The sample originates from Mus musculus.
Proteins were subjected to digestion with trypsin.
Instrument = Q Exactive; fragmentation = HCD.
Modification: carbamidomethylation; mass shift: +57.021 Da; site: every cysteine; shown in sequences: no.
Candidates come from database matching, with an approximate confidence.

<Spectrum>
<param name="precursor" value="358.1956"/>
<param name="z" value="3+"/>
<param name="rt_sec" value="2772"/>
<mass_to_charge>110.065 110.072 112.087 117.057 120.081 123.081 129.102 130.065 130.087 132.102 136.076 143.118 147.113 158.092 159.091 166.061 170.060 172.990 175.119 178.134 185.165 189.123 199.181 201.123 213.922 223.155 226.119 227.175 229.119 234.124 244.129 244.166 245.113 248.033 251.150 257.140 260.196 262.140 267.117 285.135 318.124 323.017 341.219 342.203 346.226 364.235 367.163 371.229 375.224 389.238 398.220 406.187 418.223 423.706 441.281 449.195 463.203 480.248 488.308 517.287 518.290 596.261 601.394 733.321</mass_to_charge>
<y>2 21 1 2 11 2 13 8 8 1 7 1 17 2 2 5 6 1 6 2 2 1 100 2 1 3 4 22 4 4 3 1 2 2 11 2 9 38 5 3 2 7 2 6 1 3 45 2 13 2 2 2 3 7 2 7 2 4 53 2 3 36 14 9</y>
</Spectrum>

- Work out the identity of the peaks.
  175.12 is y1 +R | 449.20 is y3 +NC | 596.26 is y4 +F | 733.32 is y5 +H | 367.16 is y5^2 | 245.11 is y5^3 | 423.71 is y6^2 +L | 480.25 is y7^2 +L | 227.18 is b2 +LL | 158.09 is y1-17 | 318.12 is y2-17 | 199.18 is a2 | 223.16 is internal-LH-28 | 251.15 is internal-LH | 257.14 is internal-HF-28 | 285.14 is internal-HF | 364.24 is internal-LLH | 398.22 is internal-LHF | 110.07 is Imm-H | 112.09 is Imm-R-17 | 120.08 is Imm-F

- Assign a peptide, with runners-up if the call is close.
  LLLHFNCR
Conf.: 0.99
Alternative assignments: none